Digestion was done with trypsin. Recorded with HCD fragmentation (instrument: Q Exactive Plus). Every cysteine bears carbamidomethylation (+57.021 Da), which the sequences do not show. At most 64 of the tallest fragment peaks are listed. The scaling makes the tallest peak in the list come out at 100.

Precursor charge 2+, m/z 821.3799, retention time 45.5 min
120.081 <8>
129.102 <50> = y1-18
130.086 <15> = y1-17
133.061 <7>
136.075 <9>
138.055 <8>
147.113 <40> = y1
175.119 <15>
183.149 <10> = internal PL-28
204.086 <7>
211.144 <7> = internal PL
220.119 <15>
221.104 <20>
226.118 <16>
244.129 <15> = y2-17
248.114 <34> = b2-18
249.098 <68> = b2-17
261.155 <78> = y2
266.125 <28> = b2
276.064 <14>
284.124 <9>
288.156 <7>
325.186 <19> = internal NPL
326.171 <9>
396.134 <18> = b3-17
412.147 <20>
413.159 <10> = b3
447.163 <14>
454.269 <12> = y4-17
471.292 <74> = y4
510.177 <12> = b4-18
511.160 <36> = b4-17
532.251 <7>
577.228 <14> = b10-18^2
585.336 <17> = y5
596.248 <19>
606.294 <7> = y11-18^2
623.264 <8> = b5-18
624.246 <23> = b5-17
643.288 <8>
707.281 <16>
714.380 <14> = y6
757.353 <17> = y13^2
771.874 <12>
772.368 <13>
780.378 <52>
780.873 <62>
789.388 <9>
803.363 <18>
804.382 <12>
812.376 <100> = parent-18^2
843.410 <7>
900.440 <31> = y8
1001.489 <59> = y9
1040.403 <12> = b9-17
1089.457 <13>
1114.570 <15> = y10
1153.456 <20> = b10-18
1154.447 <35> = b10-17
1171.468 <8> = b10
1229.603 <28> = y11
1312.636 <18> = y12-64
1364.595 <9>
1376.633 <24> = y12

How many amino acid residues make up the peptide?
The peptide has 14 residues.

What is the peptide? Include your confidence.
1. QHM(ox)DITGEENPLNK | secure, 99%

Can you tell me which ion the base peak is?
The signal at m/z 812.376 corresponds to parent-18^2, namely the whole peptide after loss of water.